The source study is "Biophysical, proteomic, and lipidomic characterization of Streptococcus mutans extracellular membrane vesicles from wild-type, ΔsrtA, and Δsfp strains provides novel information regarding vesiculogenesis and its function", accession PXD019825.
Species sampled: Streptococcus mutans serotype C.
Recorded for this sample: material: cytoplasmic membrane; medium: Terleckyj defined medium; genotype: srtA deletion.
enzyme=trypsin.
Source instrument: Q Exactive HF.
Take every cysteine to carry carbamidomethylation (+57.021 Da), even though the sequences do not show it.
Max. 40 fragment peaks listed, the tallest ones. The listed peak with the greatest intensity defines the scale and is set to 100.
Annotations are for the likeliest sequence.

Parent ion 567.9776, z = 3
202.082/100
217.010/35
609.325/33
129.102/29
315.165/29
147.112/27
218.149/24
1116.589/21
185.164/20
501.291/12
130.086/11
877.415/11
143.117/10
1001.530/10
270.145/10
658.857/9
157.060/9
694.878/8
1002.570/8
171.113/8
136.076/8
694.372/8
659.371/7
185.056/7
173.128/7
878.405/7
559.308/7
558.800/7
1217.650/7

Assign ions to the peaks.
147.112 → y1
218.149 → y2
501.291 → y10++
1116.589 → y11
558.800 → y11++
1217.650 → y12
609.325 → y12++
658.857 → y13++
694.372 → y14++
202.082 → b2
315.165 → b3
129.102 → y1-H2O
130.086 → y1-NH3
185.056 → b2-NH3
143.117 → int. AV-CO
171.113 → int. AV
694.878 → y14++ 13C

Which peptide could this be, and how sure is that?
SNLAVTN[Deamidated]GGGLRETIAK, 95%

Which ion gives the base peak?
The peak at m/z 202.082 belongs to b2, i.e. the first 2 residues (SN), charge 1+.

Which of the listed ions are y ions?
y1, y2, y10, y11, y12, y13 and y14.